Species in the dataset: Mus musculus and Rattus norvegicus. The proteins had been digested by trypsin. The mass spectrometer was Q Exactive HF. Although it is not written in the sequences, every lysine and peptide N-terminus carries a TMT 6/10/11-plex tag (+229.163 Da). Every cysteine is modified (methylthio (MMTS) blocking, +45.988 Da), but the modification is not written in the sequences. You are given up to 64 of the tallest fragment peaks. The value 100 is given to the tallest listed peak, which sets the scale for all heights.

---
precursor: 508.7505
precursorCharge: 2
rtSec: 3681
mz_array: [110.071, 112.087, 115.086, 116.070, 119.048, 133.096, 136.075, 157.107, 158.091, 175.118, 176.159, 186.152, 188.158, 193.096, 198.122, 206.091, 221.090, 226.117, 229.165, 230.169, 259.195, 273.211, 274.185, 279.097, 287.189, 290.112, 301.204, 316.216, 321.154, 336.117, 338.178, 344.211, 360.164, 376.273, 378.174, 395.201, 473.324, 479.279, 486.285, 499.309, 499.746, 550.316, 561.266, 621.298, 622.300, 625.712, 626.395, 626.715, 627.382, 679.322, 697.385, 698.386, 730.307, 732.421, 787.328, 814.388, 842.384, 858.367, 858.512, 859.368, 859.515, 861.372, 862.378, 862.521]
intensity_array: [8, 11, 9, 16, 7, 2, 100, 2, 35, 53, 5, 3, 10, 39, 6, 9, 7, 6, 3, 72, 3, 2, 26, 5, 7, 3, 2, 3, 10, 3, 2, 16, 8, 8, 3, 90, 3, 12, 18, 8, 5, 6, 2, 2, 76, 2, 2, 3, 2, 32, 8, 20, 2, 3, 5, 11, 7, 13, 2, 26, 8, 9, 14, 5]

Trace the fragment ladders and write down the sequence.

Precursor m/z 508.7505, charge 2+, neutral mass 1015.486 Da.

y series (read from the C-terminus; start 19.018, water plus a proton):
y1 175.118: +156.100 = R
y2 338.178: +163.060 = Y
y3 395.201: +57.023 = G
y 730.307: +335.106 = a stretch of undetermined residues
Intact peptide (MH+) less the final y ion: 286.19 = G with the terminal +229.16

b ions, from the N-terminus, starting at a proton (1.007):
b1 287.189: +286.182 = G with the terminal +229.16
b2 344.211: +57.022 = G
b4 622.300: +278.089 = perhaps D + Y, or F + M, or M + M(+15.99) (order unknown)
b5 679.322: +57.022 = G
b6 842.384: +163.062 = Y
From the last b ion up to MH+ less water: 156.10 = R

These singly charged ions give only part of the sequence: GG<gap 278.089>GYR.

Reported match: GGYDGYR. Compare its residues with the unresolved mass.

- YD: calculated 278.090, observed 278.089
Whole peptide: calculated 1015.493 Da, measured 1015.486.

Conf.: very high
Assigned peaks: 112.087 immonium R-NH3 | 136.075 immonium Y | 157.107 y1-H2O | 158.091 y1-NH3 | 175.118 y1 | 193.096 internal-GY-CO | 221.090 internal-GY | 230.169 intact tag | 259.195 a1 | 279.097 internal-YD | 287.189 b1 | 316.216 a2 | 321.154 y2-NH3 | 336.117 internal-GYD | 338.178 y2 | 344.211 b2 | 378.174 y3-NH3 | 395.201 y3 | 479.279 a3 | 499.746 prec-H2O 2+ | 622.300 b4 | 679.322 b5 | 730.307 y6 | 814.388 a6 | 842.384 b6